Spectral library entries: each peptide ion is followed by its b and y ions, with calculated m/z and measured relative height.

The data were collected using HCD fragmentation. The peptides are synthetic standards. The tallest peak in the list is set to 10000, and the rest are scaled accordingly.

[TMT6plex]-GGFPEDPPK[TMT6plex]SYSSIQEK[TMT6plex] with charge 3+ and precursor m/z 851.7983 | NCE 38
<peaks>
287.1917/2900 = b1;
344.2131/6299 = b2;
376.2757/8501 = y1;
491.2816/7798 = b3;
505.3183/2000 = y2;
588.3343/700 = b4;
633.3769/1801 = y3;
717.3769/2000 = b5;
746.4610/800 = y4;
764.4427/400 = y9++;
812.9692/1700 = y10++;
832.4039/10000 = b6;
861.4955/3000 = y11++;
904.4670/600 = b13++;
920.5250/1300 = y6;
1083.5884/700 = y7;
1170.6204/1200 = y8
</peaks>

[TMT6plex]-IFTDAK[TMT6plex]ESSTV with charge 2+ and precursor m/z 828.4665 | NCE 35
<peaks>
219.1339/526 = y2;
343.2543/8159 = b1;
490.3227/2632 = b2;
567.8498/1578 = b6++;
591.3704/1578 = b3;
632.3711/3684 = b7++;
675.8871/1842 = b8++;
706.3973/10000 = b4;
719.4031/1842 = b9++;
769.9269/1578 = b10++;
777.4344/1842 = b5;
879.4985/1578 = y6;
950.5356/6577 = y7;
1065.5625/1316 = y8;
1166.6102/1578 = y9;
1313.6786/3157 = y10
</peaks>

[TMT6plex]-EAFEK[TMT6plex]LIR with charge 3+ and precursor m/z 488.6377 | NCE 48
<peaks>
175.1190/10000 = y1;
288.2030/1017 = y2;
359.2128/4238 = b1;
379.7761/847 = y4++;
401.2871/847 = y3;
430.2499/5083 = b2;
517.8316/508 = y6++;
532.3130/5254 = b5++;
553.3502/847 = y7++;
577.3184/3389 = b3;
588.8551/508 = b6++;
706.3609/2542 = b4;
1034.6560/170 = y6;
1105.6931/170 = y7
</peaks>

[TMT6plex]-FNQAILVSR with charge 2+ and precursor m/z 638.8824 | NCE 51
<peaks>
175.1190/6099 = y1;
262.1510/1600 = y2;
361.2194/700 = y3;
377.2386/4199 = b1;
474.3035/800 = y4;
491.2816/5801 = b2;
587.3875/300 = y5;
619.3401/10000 = b3;
658.4246/300 = y6;
690.3773/6001 = b4;
803.4613/800 = b5;
900.5261/100 = y8
</peaks>

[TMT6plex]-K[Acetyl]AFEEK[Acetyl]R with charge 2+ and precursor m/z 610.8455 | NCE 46
<peaks>
175.1190/10000 = y1;
345.2245/5601 = y2;
400.2757/7202 = b1;
471.3128/5601 = b2;
474.2671/1899 = y3;
603.3097/600 = y4;
618.3813/3501 = b3;
747.4238/2800 = b4;
750.3781/900 = y5;
821.4152/1801 = y6;
876.4664/1000 = b5
</peaks>

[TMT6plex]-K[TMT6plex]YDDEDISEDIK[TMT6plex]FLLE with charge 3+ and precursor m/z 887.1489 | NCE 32
<peaks>
148.0604/306 = y1;
261.1445/919 = y2;
294.2177/306 = b1++;
375.7494/204 = b2++;
433.2628/3264 = b3++;
490.7763/3674 = b4++;
555.2976/816 = b5++;
587.4281/306 = b1;
612.8110/10000 = b6++;
669.3531/2347 = b7++;
712.8691/1224 = b8++;
777.3904/1021 = b9++;
834.9039/4592 = b10++;
878.5549/1428 = y5;
891.4459/816 = b11++;
991.6389/816 = y6;
1070.0748/714 = b12++;
1106.6659/510 = y7;
1143.6090/612 = b13++;
1200.1511/306 = b14++;
1224.6149/510 = b6;
1235.7085/408 = y8;
1322.7405/1021 = y9;
1337.6990/204 = b7;
1435.8246/306 = y10
</peaks>

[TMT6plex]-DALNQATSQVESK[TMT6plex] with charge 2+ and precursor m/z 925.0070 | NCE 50
<peaks>
345.1971/10000 = b1;
376.2757/600 = y1;
416.2343/5098 = b2;
463.3078/900 = y2;
529.3184/2100 = b3;
592.3503/300 = y3;
643.3613/1801 = b4;
691.4188/100 = y4;
771.4199/700 = b5;
842.4570/200 = b6
</peaks>

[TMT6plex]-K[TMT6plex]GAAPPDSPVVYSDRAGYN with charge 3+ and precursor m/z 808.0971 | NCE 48
<peaks>
133.0608/800 = y1;
294.2177/800 = b1++;
296.1241/400 = y2;
322.7284/3799 = b2++;
358.2470/10000 = b3++;
393.7655/5498 = b4++;
424.1827/100 = y4;
442.2919/1600 = b5++;
548.3318/2900 = b7++;
580.2838/1500 = y5;
587.4281/2200 = b1;
591.8478/900 = b8++;
640.3741/200 = b9++;
644.4496/2600 = b2;
689.9084/100 = b10++;
695.3107/200 = y6;
715.4867/3601 = b3;
782.3428/400 = y7;
786.5238/2200 = b4;
945.4061/600 = y8;
1044.4745/400 = y9;
1095.6562/300 = b7;
1143.5430/200 = y10;
1182.6884/100 = b8;
1240.5957/200 = y11;
1327.6277/300 = y12
</peaks>

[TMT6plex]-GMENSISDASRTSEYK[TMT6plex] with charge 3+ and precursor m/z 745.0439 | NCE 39
<peaks>
287.1917/1364 = b1;
376.2757/4092 = y1;
418.2321/909 = b2;
539.3391/2727 = y2;
547.2748/1818 = b3;
585.8195/10000 = y8++;
661.3177/1364 = b4;
668.3817/909 = y3;
686.8489/454 = y10++;
689.3351/1364 = b11++;
743.3910/454 = y11++;
748.3497/3181 = b5;
755.4137/1818 = y4;
786.9070/909 = y12++;
843.9285/909 = y13++;
847.8963/909 = b14++;
856.4614/2273 = y5;
861.4338/1364 = b6;
948.4658/454 = b7;
1063.4928/3181 = b8
</peaks>

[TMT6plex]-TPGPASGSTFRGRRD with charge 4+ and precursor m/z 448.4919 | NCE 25
<peaks>
331.2179/1100 = b1;
380.1953/1200 = y10+++;
436.2252/3601 = y12+++;
454.2465/100 = y7++;
485.2921/10000 = b3;
487.5833/200 = y14+++;
497.7625/300 = y8++;
503.2685/700 = y4;
526.2732/1600 = y9++;
569.7892/5098 = y10++;
605.3078/3401 = y11++;
653.3820/600 = b5;
653.8342/600 = y12++;
682.3449/200 = y13++
</peaks>

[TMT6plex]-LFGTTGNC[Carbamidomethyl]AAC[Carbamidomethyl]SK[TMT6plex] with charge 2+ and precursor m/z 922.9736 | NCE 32
<peaks>
343.2543/10000 = b1;
376.2757/4500 = y1;
463.3078/3501 = y2;
490.3227/5498 = b2;
547.3442/2800 = b3;
599.2813/200 = y9++;
623.3384/5098 = y3;
648.3918/3000 = b4;
694.3755/3999 = y4;
749.4395/2300 = b5;
751.8501/500 = y12++;
765.4127/2800 = y5;
806.4610/1000 = b6;
920.5039/1700 = b7;
925.4433/2400 = y6;
1039.4862/1500 = y7;
1080.5345/1700 = b8;
1096.5077/3899 = y8;
1151.5717/2100 = b9;
1197.5554/3101 = y9;
1222.6088/2000 = b10;
1298.6030/1500 = y10;
1355.6245/5098 = y11;
1382.6394/1100 = b11;
1469.6715/700 = b12;
1502.6929/5498 = y12
</peaks>

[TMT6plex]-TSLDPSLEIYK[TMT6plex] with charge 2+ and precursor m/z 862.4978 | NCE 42
<peaks>
331.2179/2600 = b1;
376.2757/3601 = y1;
418.2499/3799 = b2;
531.3340/1700 = b3;
539.3391/3301 = y2;
646.3609/10000 = b4;
652.4232/1500 = y3;
781.4657/800 = y4;
830.4457/1000 = b6;
894.5498/400 = y5;
943.5298/400 = b7;
981.5818/200 = y6;
1072.5724/900 = b8;
1078.6345/1700 = y7
</peaks>

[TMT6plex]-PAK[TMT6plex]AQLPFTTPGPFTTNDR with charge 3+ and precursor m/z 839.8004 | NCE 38
<peaks>
175.1190/2100 = y1;
290.1459/200 = y2;
378.2626/800 = b3++;
398.2601/400 = b2;
404.1888/200 = y3;
413.7812/1500 = b4++;
425.7063/400 = y7++;
477.8105/10000 = b5++;
502.7434/500 = y9++;
505.2365/400 = y4;
534.3525/5400 = b6++;
582.8789/600 = b7++;
606.2842/600 = y5;
656.4131/1100 = b8++;
706.9370/600 = b9++;
753.3526/300 = y6;
755.5180/400 = b3;
757.4608/300 = b10++;
826.5551/400 = b4;
834.4979/100 = b12++;
850.4053/500 = y7;
907.4268/700 = y8;
954.6136/1100 = b5;
1004.4796/2500 = y9;
1067.6978/600 = b6;
1105.5272/400 = y10;
1206.5750/400 = y11;
1353.6433/200 = y12;
1450.6962/800 = y13
</peaks>

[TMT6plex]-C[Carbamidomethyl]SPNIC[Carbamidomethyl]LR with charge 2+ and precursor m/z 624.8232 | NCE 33
<peaks>
175.1190/10000 = y1;
288.2030/1700 = y2;
390.2009/6499 = b1;
448.2337/1200 = y3;
477.2329/5098 = b2;
561.3177/700 = y4;
675.3607/300 = y5;
688.3286/5601 = b4;
772.4134/3999 = y6;
801.4127/4900 = b5;
859.4454/4099 = y7;
961.4433/3201 = b6;
1074.5273/1700 = b7
</peaks>